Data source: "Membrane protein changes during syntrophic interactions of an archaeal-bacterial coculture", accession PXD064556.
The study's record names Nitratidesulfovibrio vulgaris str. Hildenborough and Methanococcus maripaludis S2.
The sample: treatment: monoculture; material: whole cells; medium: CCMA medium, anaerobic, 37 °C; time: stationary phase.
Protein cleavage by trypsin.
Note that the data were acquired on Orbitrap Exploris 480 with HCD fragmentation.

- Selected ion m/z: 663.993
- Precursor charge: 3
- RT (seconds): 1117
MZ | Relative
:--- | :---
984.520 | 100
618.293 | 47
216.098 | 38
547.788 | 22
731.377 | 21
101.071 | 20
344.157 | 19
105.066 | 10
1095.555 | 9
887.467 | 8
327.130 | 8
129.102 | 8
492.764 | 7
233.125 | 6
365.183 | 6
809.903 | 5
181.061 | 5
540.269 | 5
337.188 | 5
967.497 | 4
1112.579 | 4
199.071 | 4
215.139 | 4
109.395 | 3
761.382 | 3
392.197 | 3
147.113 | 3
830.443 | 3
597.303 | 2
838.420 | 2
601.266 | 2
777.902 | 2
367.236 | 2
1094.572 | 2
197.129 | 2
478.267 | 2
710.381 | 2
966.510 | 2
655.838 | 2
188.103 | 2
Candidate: EIEPPTDIKNAM[+15.9949]TQQMK
ID confidence: 0.35
Alternatives: EIEPPTDIKNAMTQQM[+15.9949]K (0.20); another sequence or form (0.45)
The fragments leave the site open.
Peak assignments (top candidate): {"immonium Q": 101.071, "y(1)-H2O": 129.102, "y(1)": 147.113, "a(2)": 215.139, "y(14)+++": 540.269, "y(5)-NH3": 618.293, "y(13)++": 761.382, "y(14)-CH4SO++": 777.902, "y(14)++": 809.903}
Likely interfering peptide: SQQPGVLPENMK (2+), giving b(2) 216.098, b(3) 344.157, y(3) 392.197, b(6) 597.303, b(7) 710.381, y(6) 731.377, y(7) 830.443, y(8) 887.467, y(9) 984.520, y(10) 1112.579